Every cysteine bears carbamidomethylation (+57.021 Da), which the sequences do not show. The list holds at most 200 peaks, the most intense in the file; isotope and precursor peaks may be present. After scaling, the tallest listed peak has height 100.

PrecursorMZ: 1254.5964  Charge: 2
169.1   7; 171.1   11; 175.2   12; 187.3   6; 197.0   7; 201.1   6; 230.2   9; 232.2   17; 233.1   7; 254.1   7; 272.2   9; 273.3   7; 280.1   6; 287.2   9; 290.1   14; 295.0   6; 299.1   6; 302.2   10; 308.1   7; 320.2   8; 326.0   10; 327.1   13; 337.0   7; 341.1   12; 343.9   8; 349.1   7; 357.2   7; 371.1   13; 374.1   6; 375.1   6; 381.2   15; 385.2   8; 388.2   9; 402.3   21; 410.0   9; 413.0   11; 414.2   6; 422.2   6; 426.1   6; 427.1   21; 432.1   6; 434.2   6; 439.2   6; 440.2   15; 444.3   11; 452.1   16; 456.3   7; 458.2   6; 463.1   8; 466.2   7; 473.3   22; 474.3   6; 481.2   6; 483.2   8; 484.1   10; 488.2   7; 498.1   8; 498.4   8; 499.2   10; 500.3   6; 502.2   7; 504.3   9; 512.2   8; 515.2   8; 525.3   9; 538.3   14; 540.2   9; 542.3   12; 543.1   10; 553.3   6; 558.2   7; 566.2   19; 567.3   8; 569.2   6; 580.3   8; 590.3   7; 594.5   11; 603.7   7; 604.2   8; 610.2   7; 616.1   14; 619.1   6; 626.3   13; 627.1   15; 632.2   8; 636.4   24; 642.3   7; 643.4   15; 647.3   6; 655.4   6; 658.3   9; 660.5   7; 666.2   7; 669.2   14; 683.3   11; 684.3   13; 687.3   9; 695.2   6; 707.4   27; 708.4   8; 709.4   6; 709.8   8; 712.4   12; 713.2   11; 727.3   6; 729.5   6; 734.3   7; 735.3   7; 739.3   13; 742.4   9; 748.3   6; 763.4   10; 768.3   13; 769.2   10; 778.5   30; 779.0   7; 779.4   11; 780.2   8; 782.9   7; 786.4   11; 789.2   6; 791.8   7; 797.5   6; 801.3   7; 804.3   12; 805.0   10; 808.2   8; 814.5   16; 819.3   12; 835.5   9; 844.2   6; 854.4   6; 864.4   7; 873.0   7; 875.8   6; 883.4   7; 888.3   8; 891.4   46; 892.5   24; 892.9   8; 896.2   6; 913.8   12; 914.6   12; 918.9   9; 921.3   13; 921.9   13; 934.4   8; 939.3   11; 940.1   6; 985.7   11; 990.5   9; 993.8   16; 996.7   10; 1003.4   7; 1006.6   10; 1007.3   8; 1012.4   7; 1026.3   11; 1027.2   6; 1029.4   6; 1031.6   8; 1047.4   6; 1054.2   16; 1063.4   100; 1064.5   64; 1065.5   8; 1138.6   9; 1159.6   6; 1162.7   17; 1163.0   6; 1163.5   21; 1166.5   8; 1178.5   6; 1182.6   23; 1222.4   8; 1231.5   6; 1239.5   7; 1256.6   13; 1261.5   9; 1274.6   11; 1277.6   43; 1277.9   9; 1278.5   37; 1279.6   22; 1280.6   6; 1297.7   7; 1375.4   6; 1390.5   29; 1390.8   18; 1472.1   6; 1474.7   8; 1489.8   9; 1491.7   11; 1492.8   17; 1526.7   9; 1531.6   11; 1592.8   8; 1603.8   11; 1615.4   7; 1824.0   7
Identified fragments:
- 171.1: b2
- 175.2: y1
- 272.2: a3 or y2-NH3
- 385.2: y3-NH3
- 402.3: y3
- 456.3: y4-NH3
- 473.3: y4
- 474.3: y4 13C
- 525.3: b5-H2O
- 636.4: y5
- 669.2: b7-H2O
- 687.3: b7
- 707.4: y6
- 708.4: y6 13C
- 778.5: y7
- 891.4: y8
- 892.5: y8 13C
- 1006.6: y9
- 1063.4: y10
- 1064.5: y10 13C
- 1162.7: y11
- 1277.6: y12
- 1390.8: y13
- 1491.7: y14
Top hit: VAENEGSSDQTLDVGDIAAYALNR (0.99)
PTMs: none | Molecular formula: C104H166N30O42 | Calculated mass: 2507.1776 Da | Share of listed intensity explained: 25% | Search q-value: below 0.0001 | Precursor neutral mass: 2507.178 Da

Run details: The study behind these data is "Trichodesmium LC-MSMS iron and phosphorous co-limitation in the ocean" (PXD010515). The sample was prepared from Trichodesmium erythraeum IMS101. Sample conditions: strain: IMS101. Enzymatic digestion was performed using trypsin. The instrument in this experiment was Orbitrap Fusion. Fragments were measured at unit resolution, so match them within 0.5 m/z.